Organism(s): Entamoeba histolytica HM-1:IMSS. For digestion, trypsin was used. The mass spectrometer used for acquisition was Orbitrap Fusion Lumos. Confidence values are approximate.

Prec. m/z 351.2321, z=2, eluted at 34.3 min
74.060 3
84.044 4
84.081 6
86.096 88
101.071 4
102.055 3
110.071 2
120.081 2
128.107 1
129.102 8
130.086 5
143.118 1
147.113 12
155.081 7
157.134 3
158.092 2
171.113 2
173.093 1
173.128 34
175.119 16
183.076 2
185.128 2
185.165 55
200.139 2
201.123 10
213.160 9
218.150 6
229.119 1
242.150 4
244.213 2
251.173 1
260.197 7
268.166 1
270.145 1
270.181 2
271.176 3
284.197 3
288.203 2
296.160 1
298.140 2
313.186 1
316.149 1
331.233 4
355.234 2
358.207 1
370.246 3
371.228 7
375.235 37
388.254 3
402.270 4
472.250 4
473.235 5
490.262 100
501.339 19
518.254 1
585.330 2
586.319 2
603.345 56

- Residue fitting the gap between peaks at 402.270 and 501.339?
  The distance between the peaks is 99.069, which fits the residue mass of valine (V), 99.068.

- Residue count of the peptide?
  7 amino acid residues.

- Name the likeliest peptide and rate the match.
  1. TVVALAK, 0.98

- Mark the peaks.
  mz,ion
86.096,immonium L/I
173.128,a2
501.339,y5
147.113,y1
201.123,b2
129.102,y1-H2O
371.228,b4
84.081,immonium K-NH3
218.150,y2
130.086,y1-NH3
331.233,y3
402.270,y4
284.197,internal VAL
74.060,a1
355.234,internal VALA
200.139,y2-H2O
270.181,internal VVA
251.173,y5^2

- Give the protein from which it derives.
  Pyruvate, phosphate dikinase (PPDK, P37213), residues 114 to 120; it is shared, with other genes numbering 1.

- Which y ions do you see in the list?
  y1, y2, y3, y4 and y5.